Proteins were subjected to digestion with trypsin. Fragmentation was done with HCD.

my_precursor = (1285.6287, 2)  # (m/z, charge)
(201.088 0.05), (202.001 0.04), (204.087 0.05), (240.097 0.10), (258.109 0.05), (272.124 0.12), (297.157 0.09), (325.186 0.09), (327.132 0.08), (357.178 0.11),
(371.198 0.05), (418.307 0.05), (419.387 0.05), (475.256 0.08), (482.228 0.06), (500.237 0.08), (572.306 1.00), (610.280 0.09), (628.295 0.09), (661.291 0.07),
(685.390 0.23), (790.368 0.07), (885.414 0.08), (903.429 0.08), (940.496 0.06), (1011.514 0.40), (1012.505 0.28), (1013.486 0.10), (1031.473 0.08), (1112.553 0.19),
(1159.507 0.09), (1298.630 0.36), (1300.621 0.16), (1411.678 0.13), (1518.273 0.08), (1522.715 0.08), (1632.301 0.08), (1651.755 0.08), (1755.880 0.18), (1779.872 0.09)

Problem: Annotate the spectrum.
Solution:
201.09	b2
240.10	internal EQ-H2O
258.11	internal EQ
272.12	b3
297.16	internal PAQ
327.13	internal PND
357.18	internal VEQ
371.20	b4
475.26	y4
482.23	b5-H2O
500.24	b5
572.31	y5
610.28	b6-H2O
628.30	b6
685.39	y6
885.41	b8-H2O
903.43	b8
1011.51	y9
1013.49	b9-H2O
1031.47	b9
1112.55	y10
1298.63	y12

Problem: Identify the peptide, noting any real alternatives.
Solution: {"EAAVEQFQQQIGETPNDLPAQEK": "confident"}

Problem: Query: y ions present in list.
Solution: y4, y5, y6, y9, y10 and y12.

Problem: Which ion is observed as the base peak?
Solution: At m/z 572.306 the ion is y5, which denotes the last 5 residues (PAQEK), charge 1+.